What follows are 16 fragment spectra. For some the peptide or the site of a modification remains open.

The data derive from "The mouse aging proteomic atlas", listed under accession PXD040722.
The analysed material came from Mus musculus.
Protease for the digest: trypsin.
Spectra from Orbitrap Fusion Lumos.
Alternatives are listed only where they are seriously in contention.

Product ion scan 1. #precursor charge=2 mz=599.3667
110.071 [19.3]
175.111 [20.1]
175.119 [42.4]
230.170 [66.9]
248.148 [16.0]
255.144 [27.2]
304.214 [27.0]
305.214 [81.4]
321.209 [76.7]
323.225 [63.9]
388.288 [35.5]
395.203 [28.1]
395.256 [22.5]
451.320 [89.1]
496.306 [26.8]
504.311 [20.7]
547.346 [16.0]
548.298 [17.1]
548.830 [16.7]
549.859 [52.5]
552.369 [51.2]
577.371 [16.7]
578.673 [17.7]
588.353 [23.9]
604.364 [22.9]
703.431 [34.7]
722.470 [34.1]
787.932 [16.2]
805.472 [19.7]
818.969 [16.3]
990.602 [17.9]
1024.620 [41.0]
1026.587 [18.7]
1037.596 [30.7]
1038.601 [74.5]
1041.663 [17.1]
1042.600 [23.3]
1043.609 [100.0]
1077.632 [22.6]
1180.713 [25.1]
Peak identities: no assignments
Candidate sequences: unassigned

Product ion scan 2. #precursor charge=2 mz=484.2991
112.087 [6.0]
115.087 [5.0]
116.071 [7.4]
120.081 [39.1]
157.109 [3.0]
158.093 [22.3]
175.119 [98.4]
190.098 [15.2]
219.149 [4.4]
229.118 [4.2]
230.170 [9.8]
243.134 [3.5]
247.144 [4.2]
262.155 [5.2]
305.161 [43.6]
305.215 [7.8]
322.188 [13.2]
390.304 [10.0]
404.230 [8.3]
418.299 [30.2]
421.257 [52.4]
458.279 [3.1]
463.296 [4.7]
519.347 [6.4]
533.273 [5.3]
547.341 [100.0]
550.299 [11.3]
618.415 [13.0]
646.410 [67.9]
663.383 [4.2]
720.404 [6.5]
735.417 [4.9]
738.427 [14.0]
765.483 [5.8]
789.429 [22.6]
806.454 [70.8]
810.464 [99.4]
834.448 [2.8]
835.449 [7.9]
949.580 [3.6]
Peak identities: no assignments
Candidate sequences: not identified

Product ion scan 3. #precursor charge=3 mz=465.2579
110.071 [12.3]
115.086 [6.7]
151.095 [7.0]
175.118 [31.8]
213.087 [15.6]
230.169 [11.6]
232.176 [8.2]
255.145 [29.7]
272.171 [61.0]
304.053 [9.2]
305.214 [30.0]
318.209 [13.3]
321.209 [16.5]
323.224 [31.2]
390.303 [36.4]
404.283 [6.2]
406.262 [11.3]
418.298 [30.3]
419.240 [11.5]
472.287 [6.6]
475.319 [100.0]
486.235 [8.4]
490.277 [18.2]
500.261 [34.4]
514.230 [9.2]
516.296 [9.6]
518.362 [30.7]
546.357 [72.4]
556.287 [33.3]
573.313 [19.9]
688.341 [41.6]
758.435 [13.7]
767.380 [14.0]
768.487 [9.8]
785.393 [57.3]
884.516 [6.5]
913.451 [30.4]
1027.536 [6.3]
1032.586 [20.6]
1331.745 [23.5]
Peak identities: no assignments
Candidate sequences: none found

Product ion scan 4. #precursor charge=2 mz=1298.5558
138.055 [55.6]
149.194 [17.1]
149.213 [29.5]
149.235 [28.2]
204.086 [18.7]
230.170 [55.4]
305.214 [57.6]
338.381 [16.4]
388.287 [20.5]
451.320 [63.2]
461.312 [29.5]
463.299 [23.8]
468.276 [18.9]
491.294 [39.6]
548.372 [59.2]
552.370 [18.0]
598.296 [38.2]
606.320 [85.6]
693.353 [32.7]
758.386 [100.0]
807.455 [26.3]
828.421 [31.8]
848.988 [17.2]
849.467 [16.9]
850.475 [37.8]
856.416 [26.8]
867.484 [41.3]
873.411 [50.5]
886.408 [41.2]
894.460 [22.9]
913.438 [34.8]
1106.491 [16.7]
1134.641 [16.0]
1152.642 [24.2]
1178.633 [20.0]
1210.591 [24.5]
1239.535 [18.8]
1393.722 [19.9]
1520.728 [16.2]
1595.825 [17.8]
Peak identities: no assignments
Candidate sequences: unassigned

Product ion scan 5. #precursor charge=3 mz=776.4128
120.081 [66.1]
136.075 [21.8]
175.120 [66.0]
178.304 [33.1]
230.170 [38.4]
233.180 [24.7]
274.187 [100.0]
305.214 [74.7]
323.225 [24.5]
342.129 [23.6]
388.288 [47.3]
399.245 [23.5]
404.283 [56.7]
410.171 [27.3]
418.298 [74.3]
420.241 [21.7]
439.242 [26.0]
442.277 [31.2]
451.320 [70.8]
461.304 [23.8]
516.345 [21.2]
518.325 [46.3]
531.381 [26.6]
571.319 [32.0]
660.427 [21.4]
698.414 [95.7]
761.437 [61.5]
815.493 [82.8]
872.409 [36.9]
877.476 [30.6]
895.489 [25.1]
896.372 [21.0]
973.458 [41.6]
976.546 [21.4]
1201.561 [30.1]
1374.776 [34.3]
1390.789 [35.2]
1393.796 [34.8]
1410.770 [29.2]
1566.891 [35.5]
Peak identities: no assignments
Candidate sequences: unknown

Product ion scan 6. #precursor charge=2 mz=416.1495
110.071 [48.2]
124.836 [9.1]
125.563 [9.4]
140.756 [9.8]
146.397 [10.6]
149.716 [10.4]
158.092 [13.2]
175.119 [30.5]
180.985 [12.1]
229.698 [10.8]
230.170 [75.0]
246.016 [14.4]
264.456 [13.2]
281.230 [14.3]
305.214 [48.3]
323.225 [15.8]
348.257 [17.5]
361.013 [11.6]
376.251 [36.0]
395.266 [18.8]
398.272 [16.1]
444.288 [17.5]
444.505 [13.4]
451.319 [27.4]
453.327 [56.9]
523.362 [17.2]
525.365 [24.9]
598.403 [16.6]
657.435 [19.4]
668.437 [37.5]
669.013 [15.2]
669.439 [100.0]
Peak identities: no assignments
Candidate sequences: unknown

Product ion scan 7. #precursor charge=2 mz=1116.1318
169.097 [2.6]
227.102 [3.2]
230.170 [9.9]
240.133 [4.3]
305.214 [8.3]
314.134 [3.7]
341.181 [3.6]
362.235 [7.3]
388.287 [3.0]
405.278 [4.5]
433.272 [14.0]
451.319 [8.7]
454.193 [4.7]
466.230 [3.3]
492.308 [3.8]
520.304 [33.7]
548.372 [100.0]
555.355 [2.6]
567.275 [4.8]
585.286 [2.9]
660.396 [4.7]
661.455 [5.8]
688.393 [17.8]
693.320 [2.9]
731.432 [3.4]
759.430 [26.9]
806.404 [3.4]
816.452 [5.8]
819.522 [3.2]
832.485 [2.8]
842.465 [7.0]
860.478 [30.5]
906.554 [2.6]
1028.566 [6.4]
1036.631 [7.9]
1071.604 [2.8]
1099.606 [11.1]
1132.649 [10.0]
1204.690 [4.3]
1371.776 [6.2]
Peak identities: no assignments
Candidate sequences: unidentified

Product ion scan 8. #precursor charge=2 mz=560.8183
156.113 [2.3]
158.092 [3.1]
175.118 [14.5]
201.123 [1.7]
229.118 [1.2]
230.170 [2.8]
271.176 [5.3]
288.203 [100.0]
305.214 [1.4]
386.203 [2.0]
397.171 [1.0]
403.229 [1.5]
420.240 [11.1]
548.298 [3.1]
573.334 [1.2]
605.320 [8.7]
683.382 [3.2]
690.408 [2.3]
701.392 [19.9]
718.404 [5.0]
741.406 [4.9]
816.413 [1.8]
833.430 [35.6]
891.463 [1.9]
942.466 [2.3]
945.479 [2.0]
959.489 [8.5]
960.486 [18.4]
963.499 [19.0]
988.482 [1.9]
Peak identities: 158.09 (y1-NH3); 175.12 (y1); 201.12 (int DL-CO); 229.12 (int DL); 271.18 (y2-NH3); 288.20 (y2); 305.21 (whole tag); 386.20 (y3-NH3); 403.23 (y3); 420.24 (b1); 548.30 (b2); 573.33 (y5); 683.38 (y6-H2O); 690.41 (a4); 701.39 (y6); 718.40 (b4); 833.43 (b5)
Candidate sequences:
  [+304.2071]-DQVADLR, moderate

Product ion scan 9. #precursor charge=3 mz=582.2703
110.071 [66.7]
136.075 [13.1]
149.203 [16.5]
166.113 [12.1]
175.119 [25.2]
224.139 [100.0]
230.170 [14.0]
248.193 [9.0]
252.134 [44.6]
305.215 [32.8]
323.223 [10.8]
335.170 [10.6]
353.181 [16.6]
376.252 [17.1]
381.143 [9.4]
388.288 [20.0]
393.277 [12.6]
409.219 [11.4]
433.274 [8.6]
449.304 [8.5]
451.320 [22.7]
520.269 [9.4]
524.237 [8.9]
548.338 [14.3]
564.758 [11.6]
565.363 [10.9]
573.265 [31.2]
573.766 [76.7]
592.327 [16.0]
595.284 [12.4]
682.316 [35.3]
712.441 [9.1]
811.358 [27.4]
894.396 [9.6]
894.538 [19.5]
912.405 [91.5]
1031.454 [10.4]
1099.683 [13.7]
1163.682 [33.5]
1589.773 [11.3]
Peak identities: no assignments
Candidate sequences: unassigned

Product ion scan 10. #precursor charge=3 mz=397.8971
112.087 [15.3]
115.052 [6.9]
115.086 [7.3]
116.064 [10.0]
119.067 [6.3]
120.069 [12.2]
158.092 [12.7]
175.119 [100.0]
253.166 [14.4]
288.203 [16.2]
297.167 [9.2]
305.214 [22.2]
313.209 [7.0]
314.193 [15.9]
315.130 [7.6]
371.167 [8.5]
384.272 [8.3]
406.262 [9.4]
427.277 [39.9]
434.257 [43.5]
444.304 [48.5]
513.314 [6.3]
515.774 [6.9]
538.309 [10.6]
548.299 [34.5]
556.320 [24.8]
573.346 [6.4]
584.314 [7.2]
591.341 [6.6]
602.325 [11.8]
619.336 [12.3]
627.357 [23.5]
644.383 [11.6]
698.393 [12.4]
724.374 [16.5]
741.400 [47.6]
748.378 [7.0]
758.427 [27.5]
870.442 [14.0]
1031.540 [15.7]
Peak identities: 112.09 (imm(R-NH3)); 158.09 (y1-NH3); 175.12 (y1); 305.21 (whole tag); 313.21 (y2-H2O); 314.19 (y2-NH3); 315.13 (int NAE); 406.26 (a1); 427.28 (y3-NH3); 434.26 (b1); 444.30 (y3); 548.30 (b2); 556.32 (y4-NH3); 573.35 (y4); 591.34 (a3); 619.34 (b3); 627.36 (y5-NH3); 644.38 (y5); 741.40 (y6-NH3); 748.38 (b4); 758.43 (y6)
Candidate sequences:
  [+304.2071]-ENAELRR, strong

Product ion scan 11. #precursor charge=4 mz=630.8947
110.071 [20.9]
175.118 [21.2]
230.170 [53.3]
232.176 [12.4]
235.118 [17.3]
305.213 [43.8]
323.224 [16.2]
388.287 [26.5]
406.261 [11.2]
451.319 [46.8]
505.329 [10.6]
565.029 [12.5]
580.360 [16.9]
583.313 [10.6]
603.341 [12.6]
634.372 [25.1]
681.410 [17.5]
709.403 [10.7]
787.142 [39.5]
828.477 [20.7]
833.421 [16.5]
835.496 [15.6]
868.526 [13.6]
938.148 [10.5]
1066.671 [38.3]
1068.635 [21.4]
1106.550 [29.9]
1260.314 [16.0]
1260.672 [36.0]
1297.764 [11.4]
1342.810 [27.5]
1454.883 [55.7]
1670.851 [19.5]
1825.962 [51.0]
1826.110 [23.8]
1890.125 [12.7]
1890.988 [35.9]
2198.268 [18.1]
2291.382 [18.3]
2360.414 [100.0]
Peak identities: 305.21 (whole tag); 406.26 (b1); 451.32 (y1); 505.33 (b2); 565.03 (b7+++); 580.36 (y2); 634.37 (b3); 681.41 (y3); 828.48 (y4); 1066.67 (b4); 1454.88 (y7)
Candidate sequences:
  [+304.2071]-TVEK[+304.2071]PPK[+304.2071]FTEK[+304.2071], very strong

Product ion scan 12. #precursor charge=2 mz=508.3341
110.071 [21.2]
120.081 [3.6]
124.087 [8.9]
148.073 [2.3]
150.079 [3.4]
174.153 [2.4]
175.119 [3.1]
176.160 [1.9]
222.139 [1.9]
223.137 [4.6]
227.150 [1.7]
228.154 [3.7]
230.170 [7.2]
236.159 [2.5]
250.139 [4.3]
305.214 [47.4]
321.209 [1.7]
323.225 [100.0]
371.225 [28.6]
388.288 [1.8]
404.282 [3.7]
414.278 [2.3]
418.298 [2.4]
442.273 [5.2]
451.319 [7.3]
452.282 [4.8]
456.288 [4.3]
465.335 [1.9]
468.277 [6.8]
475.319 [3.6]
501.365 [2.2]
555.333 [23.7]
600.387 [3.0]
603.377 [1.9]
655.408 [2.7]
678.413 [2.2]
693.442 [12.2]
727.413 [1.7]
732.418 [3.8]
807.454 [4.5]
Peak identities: no assignments
Candidate sequences: unidentified

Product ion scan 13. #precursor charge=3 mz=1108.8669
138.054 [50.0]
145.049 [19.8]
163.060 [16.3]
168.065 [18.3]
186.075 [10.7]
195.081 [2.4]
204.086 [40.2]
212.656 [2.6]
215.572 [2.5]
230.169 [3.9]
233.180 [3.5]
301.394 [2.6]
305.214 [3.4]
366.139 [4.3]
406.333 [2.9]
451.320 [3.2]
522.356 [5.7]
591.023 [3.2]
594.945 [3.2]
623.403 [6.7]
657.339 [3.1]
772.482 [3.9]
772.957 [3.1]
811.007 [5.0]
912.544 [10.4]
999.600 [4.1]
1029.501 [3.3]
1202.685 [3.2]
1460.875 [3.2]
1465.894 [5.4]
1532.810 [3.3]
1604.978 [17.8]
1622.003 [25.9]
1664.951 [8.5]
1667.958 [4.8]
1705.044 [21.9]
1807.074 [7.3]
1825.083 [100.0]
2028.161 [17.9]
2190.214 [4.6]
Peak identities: no assignments
Candidate sequences: no peptide assigned

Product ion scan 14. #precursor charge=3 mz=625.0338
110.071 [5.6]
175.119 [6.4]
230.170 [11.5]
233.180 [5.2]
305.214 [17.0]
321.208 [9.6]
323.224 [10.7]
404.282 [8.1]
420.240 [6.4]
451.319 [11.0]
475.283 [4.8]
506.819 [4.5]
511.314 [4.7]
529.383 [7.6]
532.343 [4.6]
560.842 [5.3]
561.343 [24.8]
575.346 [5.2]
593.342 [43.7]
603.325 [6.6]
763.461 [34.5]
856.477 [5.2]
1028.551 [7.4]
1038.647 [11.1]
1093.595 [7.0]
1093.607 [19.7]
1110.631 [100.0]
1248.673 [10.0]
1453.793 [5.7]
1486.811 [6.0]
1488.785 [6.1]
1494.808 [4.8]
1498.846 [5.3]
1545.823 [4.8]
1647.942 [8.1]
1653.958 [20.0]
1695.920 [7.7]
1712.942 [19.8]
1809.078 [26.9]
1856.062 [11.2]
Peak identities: no assignments
Candidate sequences: none found

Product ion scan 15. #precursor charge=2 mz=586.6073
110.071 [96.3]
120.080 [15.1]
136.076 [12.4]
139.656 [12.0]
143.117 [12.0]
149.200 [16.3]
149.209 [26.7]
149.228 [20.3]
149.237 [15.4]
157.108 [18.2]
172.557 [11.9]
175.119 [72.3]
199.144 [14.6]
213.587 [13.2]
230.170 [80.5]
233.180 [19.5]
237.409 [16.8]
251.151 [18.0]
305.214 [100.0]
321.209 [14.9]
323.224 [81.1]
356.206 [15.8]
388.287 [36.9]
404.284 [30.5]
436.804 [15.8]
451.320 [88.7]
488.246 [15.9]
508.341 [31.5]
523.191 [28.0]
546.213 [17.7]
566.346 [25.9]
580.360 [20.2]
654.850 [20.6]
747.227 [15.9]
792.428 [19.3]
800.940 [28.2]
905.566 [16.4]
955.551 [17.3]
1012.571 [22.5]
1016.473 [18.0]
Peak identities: no assignments
Candidate sequences: none found

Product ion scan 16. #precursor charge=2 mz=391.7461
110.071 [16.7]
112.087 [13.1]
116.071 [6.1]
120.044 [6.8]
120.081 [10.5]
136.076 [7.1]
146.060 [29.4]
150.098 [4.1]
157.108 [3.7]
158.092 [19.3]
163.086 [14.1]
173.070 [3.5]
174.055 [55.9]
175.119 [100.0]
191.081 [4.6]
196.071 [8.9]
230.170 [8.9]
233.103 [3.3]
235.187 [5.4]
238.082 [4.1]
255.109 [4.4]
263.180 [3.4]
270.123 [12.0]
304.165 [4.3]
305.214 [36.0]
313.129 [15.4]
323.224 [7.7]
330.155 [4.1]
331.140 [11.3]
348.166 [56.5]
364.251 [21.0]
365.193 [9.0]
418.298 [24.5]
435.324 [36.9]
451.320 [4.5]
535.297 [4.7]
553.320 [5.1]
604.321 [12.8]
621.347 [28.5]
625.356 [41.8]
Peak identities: no assignments
Candidate sequences: none found